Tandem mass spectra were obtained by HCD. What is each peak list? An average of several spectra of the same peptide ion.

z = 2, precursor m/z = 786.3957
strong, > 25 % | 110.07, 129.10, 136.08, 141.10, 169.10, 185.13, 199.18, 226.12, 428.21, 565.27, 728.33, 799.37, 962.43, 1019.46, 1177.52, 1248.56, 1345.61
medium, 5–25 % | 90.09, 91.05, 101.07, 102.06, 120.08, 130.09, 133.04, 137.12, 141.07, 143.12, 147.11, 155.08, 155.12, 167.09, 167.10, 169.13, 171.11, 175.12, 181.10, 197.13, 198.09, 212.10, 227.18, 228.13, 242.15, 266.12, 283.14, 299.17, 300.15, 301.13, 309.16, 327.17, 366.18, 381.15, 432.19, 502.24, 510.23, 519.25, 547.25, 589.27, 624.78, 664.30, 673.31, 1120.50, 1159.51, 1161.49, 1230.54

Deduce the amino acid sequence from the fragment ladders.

The precursor ion (m/z 786.3957, charge 2+) has a neutral mass of 1570.777 Da.

We read the y series from the C-terminus, starting from water plus a proton (19.018):
y1 185.13: +166.11 = R(+10.01)
y2 300.15: +115.02 = D
y3 428.21: +128.06 = Q
y4 565.27: +137.06 = H
y5 728.33: +163.06 = Y
y6 799.37: +71.04 = A
y7 962.43: +163.06 = Y
y8 1019.46: +57.03 = G
y9 1120.50: +101.04 = T
y10 1177.52: +57.02 = G
y11 1248.56: +71.04 = A
y12 1345.61: +97.05 = P
Remainder from the last y ion to MH+: 226.17 = perhaps L/I + L/I

Result: [gap 226.17]PAGTGYAYHQDR(+10), incomplete where a mass is shown.

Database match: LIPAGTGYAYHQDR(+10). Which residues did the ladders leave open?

The gap of 226.17 is LI, calculated 226.168.
Calculated mass 1570.777 Da; observed 1570.777 Da.

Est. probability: 0.99
Marked peaks: Q immonium at 101.07; H immonium at 110.07; Y immonium at 136.08; PA-CO internal at 141.10; PA internal at 169.10; y1 at 185.13; a2 at 199.18; PAG internal at 226.12; b2 at 227.18; HQ internal at 266.12; y2 at 300.15; YH internal at 301.13; PAGT internal at 327.17; HQD internal at 381.15; y3 at 428.21; y8++ at 510.23; PAGTGY internal at 547.25; y4 at 565.27; y10++ at 589.27; y11++ at 624.78; y12-H2O++ at 664.30; y12++ at 673.31; y5 at 728.33; y6 at 799.37; y7 at 962.43; y8 at 1019.46; y9 at 1120.50; y10-H2O at 1159.51; y10 at 1177.52; y11-H2O at 1230.54; y11 at 1248.56; y12 at 1345.61